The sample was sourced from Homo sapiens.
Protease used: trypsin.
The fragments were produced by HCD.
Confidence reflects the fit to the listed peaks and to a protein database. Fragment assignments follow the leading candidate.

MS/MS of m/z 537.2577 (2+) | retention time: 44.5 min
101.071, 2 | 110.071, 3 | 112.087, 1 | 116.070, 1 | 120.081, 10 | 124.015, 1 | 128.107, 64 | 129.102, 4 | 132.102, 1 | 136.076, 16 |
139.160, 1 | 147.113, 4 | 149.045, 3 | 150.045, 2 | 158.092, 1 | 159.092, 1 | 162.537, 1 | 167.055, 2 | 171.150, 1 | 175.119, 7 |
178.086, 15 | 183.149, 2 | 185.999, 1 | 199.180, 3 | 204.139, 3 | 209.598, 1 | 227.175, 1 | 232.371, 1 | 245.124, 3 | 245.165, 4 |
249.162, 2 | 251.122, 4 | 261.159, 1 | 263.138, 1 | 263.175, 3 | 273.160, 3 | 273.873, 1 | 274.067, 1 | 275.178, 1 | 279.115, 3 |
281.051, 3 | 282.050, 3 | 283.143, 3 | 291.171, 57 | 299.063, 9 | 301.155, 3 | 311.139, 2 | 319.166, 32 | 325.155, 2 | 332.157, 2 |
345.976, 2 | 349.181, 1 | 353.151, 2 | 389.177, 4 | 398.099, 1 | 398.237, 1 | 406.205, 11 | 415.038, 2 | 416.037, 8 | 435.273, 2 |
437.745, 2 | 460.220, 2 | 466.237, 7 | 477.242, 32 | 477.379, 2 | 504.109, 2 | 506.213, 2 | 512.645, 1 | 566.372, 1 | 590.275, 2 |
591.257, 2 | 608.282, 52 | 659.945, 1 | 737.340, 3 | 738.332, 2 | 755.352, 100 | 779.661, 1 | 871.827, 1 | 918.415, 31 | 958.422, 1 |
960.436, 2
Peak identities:
imm R-NH3	112.087
imm F	120.081
a1+	128.107
imm Y	136.076
y1-NH3+	158.092
y1+	175.119
y2-NH3+	245.124
internal FM-CO	251.122
internal FM	279.115
internal YF-CO	283.143
a2+	291.171
b2-H2O+	301.155
internal YF	311.139
b2+	319.166
y3-NH3+	332.157
y3+	349.181
y4-NH3+	389.177
y4+	406.205
y5-NH3+	460.220
b3+	466.237
y5+	477.242
y6-H2O+	590.275
y6-NH3+	591.257
y6+	608.282
y7-H2O+	737.340
y7+	755.352
y8+	918.415
Likeliest peptide: [Acetyl]-IYFMAGSSR (99%)
Explained intensity: 78%
Backbone bonds with an ion: 7 of 8
Taxon: Homo sapiens
Observed mass: 1072.501 Da